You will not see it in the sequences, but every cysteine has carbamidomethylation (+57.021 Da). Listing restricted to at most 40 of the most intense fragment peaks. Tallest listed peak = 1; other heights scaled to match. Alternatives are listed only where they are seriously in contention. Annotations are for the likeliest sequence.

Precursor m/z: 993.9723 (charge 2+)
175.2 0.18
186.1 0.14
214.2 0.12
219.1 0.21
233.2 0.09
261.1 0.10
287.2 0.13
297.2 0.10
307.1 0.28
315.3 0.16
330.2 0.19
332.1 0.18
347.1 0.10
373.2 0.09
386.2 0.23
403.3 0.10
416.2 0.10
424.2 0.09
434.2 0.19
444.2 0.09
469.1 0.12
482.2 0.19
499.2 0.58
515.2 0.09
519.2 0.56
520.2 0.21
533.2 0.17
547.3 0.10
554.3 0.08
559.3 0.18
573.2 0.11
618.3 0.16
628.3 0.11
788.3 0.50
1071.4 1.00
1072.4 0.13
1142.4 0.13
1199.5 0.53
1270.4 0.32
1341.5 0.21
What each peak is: y9 = 1071.4 | y4 = 499.2 | y11 = 1199.5 | y6 or b8 = 788.3 | y12 = 1270.4 | b4 = 386.2 | y13 or b14-H2O = 1341.5 | y4-NH3 = 482.2 | y1 = 175.2 | b5 = 533.2 | a6 = 618.3 | y10 = 1142.4 | a3 = 287.2 | y9 isotope = 1072.4 | y5 or b6-H2O = 628.3 | b3-H2O = 297.2 | b5-H2O = 515.2
Plausible peptides:
1. VSQAM[Oxidation]IAAGAPADCEPQVR | 99%
Calculated monoisotopic mass: 1985.9299 Da; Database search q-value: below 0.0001; Order not fixed by the main ion series: V1-A4, I6-A7, P11-E15, P16-V18

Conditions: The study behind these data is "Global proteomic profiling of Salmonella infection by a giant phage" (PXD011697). Sample species: Salmonella phage SPN3US. Recorded for this sample: material: cells; medium: M9CA medium with glucose. The peptides result from digestion with trypsin. The spectra were recorded on Orbitrap Fusion Lumos. Fragment m/z values are accurate only to about 0.5.